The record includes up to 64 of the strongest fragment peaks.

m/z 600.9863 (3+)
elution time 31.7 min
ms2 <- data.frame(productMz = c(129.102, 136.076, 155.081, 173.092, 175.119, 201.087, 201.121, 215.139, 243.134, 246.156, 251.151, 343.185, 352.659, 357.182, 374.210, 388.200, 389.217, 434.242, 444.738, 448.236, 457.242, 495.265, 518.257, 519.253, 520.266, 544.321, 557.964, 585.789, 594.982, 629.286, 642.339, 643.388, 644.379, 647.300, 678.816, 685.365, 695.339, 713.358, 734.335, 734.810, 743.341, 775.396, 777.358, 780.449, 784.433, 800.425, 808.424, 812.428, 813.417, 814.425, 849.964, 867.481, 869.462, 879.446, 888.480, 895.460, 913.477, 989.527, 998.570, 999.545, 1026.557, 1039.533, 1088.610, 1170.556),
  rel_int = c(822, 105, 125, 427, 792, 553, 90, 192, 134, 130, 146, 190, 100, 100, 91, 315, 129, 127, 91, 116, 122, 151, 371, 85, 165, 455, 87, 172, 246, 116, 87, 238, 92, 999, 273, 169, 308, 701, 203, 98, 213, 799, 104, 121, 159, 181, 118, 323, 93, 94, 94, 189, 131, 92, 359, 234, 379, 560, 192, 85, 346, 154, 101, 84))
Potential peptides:
1. EARDQIVTLKEEVDR (confidence 99%)
Modified residues: none | Matched intensity: 61% | Backbone bonds with an ion: 9 of 14 | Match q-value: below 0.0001 | Species: Frankia alni | Observed mass: 1799.937 Da
What each peak is: y5+ 647.300, y6+ 775.396, y1+ 175.119, b6+ 713.358, y8+ 989.527, b2+ 201.087, a2+ 173.092, b8+ 913.477, y4+ 518.257, y7+ 888.480, b9+ 1026.557, b7+ 812.428, y6++ 388.200, b6-H2O+ 695.339, precursor-H2O+++ 594.982, b8-H2O+ 895.460, a9+ 998.570, internal TL 215.139, a6+ 685.365, a7+ 784.433, y8++ 495.265, y3+ 389.217, b8++ 457.242, b8-H2O++ 448.236, y5-H2O+ 629.286, y7++ 444.738
Probable co-eluting peptide: AEIEGEMGDSHVGLQAR/3 at m/z 600.28, with y2+ 246.156, y5+ 544.321, y6+ 643.388, y7+ 780.449, y8+ 867.481, y10+ 1039.533

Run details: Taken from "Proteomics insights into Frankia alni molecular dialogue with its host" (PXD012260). Biological source: Frankia alni ACN14a. The sample: strain: ACN14a. Proteolysis: trypsin. Measured on Q Exactive.